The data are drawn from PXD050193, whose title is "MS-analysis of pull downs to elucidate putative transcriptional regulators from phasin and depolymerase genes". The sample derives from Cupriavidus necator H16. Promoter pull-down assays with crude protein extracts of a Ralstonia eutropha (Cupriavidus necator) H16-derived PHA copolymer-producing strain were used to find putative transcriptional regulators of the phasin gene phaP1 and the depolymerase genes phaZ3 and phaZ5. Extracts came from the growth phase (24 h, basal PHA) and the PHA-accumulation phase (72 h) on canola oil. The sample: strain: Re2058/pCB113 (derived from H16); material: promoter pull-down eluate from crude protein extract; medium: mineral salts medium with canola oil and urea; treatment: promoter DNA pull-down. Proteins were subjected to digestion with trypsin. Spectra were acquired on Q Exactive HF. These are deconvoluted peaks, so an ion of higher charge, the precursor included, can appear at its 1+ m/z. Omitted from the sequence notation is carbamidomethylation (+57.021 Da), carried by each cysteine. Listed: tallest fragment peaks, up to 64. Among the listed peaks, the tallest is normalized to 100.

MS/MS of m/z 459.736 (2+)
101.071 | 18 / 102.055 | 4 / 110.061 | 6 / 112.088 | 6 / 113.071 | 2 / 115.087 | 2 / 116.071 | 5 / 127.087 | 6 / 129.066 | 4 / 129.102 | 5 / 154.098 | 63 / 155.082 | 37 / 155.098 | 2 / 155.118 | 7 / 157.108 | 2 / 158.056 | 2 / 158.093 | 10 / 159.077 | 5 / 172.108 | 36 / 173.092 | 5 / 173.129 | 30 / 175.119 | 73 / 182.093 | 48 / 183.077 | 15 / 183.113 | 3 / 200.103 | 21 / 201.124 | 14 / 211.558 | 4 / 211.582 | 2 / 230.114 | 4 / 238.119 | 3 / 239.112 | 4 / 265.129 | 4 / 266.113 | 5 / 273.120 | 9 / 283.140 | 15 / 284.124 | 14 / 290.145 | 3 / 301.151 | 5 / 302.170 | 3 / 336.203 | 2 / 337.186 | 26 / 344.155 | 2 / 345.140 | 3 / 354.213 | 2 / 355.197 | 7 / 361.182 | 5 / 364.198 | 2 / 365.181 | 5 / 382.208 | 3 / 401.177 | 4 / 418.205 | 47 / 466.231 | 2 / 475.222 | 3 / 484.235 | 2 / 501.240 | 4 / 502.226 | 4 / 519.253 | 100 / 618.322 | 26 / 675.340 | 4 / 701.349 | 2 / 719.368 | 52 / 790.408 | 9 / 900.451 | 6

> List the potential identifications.
QATVTGADR, 99%

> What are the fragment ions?
101.071 -> a1 | 112.088 -> imm. R-NH3 | 129.066 -> int GA | 155.082 -> int AT-H2O | 157.108 -> y1-H2O | 158.093 -> y1-NH3 | 159.077 -> int TG | 172.108 -> a2 | 173.092 -> int AT | 173.129 -> int TV-CO | 175.119 -> y1 | 182.093 -> b2-H2O | 183.077 -> b2-NH3 | 183.113 -> int TV-H2O | 200.103 -> b2 | 201.124 -> int TV | 230.114 -> int TGA | 273.120 -> y2-NH3 | 283.140 -> b3-H2O | 284.124 -> b3-NH3 | 290.145 -> y2 | 301.151 -> b3 | 302.170 -> int TVT | 344.155 -> y3-NH3 | 345.140 -> int TGAD | 361.182 -> y3 | 382.208 -> b4-H2O | 401.177 -> y4-NH3 | 418.205 -> y4 | 501.240 -> y5-H2O | 502.226 -> y5-NH3 | 519.253 -> y5 | 618.322 -> y6 | 719.368 -> y7 | 790.408 -> y8